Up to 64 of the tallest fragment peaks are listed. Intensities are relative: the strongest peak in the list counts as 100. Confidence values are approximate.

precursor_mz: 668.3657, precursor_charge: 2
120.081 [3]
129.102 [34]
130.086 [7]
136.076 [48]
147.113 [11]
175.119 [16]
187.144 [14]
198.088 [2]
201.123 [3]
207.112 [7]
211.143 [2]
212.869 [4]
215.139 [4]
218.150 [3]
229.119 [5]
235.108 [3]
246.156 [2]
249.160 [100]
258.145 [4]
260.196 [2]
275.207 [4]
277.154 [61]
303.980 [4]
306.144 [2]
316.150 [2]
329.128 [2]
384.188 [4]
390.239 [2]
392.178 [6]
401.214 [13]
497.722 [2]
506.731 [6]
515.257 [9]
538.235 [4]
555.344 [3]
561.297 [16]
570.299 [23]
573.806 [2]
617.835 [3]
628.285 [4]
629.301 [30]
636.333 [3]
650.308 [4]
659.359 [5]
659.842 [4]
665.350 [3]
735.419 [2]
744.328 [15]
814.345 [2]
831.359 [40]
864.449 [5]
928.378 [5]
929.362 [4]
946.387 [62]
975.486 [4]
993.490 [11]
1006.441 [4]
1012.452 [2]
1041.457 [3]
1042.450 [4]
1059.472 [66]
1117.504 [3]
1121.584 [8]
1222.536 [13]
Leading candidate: TLKEEMESLKK (strong)
Modified residues: none
Bond coverage: 6 of 10
Protein: CTTNBP2 N-terminal-like protein (CTTNBP2NL, Q9P2B4)
Position in protein: 262-272
Interpreted peaks: 147.113 -> y1, 275.207 -> y2, 864.449 -> y7, 993.490 -> y8, 1121.584 -> y9, 561.297 -> y9++, 617.835 -> y10++, 215.139 -> b2, 129.102 -> y1-H2O, 130.086 -> y1-NH3, 975.486 -> y8-H2O, 187.144 -> a2, 659.359 -> parent-H2O++

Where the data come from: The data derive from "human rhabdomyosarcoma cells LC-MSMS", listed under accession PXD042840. Sampled organism(s): Homo sapiens. Sample details: strain: RD cell line; EV-A71 strain H; material: cells; medium: DMEM with 2% FBS; treatment: EV-A71 infection + vehicle (PBS); dose: MOI 0.01; time: 24 h. The proteins were cleaved with trypsin. For these measurements the instrument was Q Exactive HF and fragmentation was done by HCD.